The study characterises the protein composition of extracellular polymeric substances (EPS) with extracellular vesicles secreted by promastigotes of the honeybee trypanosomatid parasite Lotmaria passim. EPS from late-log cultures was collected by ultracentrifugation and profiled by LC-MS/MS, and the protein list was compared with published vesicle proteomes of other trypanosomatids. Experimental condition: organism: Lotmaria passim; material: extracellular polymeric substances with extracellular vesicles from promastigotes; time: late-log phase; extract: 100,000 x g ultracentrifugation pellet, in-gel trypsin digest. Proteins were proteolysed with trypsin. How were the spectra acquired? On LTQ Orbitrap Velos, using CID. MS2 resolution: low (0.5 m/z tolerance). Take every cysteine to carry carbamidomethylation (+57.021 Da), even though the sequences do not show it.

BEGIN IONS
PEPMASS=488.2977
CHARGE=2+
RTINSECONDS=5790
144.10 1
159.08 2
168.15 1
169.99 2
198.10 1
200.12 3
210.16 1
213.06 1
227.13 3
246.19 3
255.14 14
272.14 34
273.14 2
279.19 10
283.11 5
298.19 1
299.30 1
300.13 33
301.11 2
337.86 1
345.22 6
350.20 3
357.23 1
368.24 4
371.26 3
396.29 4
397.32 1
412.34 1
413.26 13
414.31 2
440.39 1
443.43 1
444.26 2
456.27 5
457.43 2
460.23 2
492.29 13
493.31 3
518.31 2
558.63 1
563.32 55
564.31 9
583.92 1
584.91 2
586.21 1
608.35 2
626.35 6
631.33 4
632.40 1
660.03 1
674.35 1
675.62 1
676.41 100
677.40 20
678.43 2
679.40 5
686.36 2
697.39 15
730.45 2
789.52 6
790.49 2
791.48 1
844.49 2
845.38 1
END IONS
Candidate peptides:
  WLIAFVAR (prob. 90%)
Mods: none | Chemical formula: C49H74N12O9 | Mass error: +10.9 ppm | Intensity explained: 73% | Bond coverage: 6 of 7 | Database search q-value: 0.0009 | Observed mass: 974.581 Da | Residues the ladder does not order: A7-R8
Assigned peaks: {"y2": 246.19, "a2": 272.14, "b2-NH3": 283.11, "b2": 300.13, "y3": 345.22, "b3": 413.26, "b3 13C": 414.31, "a4": 456.27, "y4": 492.29, "y4 13C": 493.31, "y5": 563.32, "y5 13C": 564.31, "b5": 631.33, "b5 13C": 632.40, "y6": 676.41, "y6 13C": 677.40, "b6": 730.45, "y7": 789.52, "y7 13C": 790.49}